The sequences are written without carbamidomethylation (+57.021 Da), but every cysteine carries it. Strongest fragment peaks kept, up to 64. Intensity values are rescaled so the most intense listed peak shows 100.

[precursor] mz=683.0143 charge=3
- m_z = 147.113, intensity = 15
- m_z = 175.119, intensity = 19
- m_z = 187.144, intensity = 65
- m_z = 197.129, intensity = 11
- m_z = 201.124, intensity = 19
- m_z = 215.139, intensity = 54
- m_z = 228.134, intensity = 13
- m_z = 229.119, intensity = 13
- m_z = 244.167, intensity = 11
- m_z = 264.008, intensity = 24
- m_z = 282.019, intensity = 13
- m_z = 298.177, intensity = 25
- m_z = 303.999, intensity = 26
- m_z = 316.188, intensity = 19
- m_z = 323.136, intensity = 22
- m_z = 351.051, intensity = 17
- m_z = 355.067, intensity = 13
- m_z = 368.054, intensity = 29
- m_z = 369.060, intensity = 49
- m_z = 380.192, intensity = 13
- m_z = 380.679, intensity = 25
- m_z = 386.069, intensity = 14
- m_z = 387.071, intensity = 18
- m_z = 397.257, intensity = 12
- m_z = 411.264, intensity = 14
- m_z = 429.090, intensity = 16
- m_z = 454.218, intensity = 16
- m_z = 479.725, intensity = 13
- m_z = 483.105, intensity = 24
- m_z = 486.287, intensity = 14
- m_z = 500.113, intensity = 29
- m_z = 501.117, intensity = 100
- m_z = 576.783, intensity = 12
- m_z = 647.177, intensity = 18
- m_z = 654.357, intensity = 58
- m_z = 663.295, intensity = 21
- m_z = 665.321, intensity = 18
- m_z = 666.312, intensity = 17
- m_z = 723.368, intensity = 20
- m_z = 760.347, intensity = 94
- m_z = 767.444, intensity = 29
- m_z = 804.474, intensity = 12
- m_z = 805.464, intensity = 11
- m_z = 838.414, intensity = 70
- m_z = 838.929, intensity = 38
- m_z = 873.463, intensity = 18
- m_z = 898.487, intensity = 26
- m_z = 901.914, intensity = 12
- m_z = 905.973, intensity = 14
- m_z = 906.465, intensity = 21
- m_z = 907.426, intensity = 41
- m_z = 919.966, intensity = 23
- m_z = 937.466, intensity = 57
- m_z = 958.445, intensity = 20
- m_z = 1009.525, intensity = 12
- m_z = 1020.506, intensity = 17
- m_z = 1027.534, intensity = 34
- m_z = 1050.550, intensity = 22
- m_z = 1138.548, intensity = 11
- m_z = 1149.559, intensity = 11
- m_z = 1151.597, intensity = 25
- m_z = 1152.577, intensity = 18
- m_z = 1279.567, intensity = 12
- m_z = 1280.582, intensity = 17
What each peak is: 147.113: y1 +K, 397.257: y3 +HL, 654.357: y6 +GAE, 767.444: y7 +L, 898.487: y8 +M, 1027.534: y9 +E, 380.192: b3 +ELH, 665.321: b6 +VGE, 907.426: b8 +NQ, 454.218: b8²⁺, 1020.506: b9 +I, 1149.559: b10 +E, 1280.582: b11 +M, 1009.525: y9-H2O, 215.139: a2
Peptide call: ELHVGENQIEMLGAEHLK (0.98)
PTMs: none
Formula: C88H143N25O29S
Calculated monoisotopic mass: 2046.0204 Da
Precursor mass error: +0.3 ppm
Backbone bonds with an ion: 9 of 17
Protein: Leucine-rich repeat-containing protein 40 (LRRC40, A0A3Q1MRT9)
Species: Bos taurus
Likely interfering peptide: TLTIVDTGIGM[Oxidation]TK [z=2] - 316.188: b3, 723.368: y7, 937.466: y9, 1050.550: y10, 1151.597: y11

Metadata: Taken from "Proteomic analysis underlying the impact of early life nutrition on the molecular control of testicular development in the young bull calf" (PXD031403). The biological source of the sample is Bos taurus. Recorded for this sample: material: testes parenchyma. Digest: trypsin. Peptides were fragmented with HCD and the spectra were recorded on Q Exactive.